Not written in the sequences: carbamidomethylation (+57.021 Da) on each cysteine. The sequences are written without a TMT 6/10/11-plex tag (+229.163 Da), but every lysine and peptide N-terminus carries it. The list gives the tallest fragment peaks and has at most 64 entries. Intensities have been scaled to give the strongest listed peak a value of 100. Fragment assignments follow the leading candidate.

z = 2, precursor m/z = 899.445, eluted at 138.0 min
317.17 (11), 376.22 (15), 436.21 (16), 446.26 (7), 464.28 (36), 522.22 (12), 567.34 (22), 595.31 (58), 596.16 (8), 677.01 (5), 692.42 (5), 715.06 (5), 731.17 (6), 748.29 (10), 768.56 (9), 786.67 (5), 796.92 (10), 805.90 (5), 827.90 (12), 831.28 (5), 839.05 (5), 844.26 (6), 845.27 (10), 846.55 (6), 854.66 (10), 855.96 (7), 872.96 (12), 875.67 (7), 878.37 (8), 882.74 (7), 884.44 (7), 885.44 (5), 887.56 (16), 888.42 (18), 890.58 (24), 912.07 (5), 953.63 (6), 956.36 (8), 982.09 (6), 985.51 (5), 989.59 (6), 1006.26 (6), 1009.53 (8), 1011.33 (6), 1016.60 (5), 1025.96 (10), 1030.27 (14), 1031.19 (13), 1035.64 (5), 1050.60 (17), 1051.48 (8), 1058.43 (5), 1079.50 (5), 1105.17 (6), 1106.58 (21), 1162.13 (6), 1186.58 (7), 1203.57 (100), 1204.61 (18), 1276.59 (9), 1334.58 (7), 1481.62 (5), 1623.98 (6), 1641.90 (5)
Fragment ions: 522.22 y4, 748.29 y6, 1009.53 y8, 1106.58 y9, 1203.57 y10, 1334.58 y11, 1481.62 y12, 317.17 b1, 464.28 b2, 595.31 b3, 692.42 b4, 1050.60 b7, 1276.59 b9, 878.37 y7-NH3, 1186.58 y10-NH3, 446.26 b2-H2O, 436.21 a2, 567.34 a3, 890.58 precursor-H2O^2, 596.16 b3 iso1, 1051.48 b7 iso1, 1204.61 y10 iso1
Putative peptide: SFMPPNFPEFAER
Certainty: 99%
Mods: only the fixed ones; Elemental formula: C81[13C]4H121N18[15N]O22S; Share of listed intensity explained: 56%; From protein: Microtubule-actin cross-linking factor 1, isoforms 6/7 (MACF1, O94854); Observed mass: 1796.875 Da

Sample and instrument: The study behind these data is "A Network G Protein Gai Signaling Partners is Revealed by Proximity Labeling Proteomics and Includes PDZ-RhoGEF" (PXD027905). The analysed material came from Homo sapiens. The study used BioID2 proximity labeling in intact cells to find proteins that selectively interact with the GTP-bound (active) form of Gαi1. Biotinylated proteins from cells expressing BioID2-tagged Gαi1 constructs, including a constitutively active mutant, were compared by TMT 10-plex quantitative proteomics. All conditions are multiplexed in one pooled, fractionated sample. The protease used was trypsin. Note that the data were acquired on Orbitrap Fusion with CID fragmentation. The fragment scans are low resolution (about ±0.5 m/z).